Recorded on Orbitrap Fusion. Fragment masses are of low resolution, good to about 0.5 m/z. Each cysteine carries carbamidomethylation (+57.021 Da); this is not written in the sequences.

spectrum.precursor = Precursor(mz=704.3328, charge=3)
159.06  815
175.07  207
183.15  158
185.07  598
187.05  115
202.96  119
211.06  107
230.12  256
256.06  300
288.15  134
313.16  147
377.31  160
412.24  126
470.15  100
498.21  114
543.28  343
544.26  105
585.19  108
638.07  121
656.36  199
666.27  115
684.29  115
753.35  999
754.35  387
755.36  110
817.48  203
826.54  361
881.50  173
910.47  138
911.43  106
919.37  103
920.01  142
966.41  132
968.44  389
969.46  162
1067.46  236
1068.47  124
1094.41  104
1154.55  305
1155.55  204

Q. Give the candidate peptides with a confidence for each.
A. DSAWGTSDHSVSQPIMVQR[Label:13C(6)15N(4)] (confidence 0.99)

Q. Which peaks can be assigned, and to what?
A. {"imm W": 159.06, "a2": 175.07, "y1": 185.07, "b2": 202.96, "b3-H2O": 256.06, "y2": 313.16, "y6++": 377.31, "y3": 412.24, "y4": 543.28, "y4 isotope": 544.26, "y5": 656.36, "y18+++": 666.27, "y6": 753.35, "y6 isotope": 754.35, "y15-H2O++": 817.48, "y15++": 826.54, "y7": 881.50, "y16-H2O++": 910.47, "y16++": 919.37, "y8": 968.44, "y8 isotope": 969.46, "y9": 1067.46, "y9 isotope": 1068.47, "y10": 1154.55, "y10 isotope": 1155.55}

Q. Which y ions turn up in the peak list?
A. y1, y2, y3, y4, y5, y6, y7, y8, y9, y10, y15, y16 and y18.

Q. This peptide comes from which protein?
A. Pumilio homolog 1 (PUM1, Q14671), residues 174 to 192.

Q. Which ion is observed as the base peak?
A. m/z 753.35 corresponds to y6, i.e. the last 6 residues (PIMVQR), charge 1+.

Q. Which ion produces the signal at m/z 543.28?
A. The peak at m/z 543.28 comes from y4, that is, the last 4 residues (MVQR), charge 1+.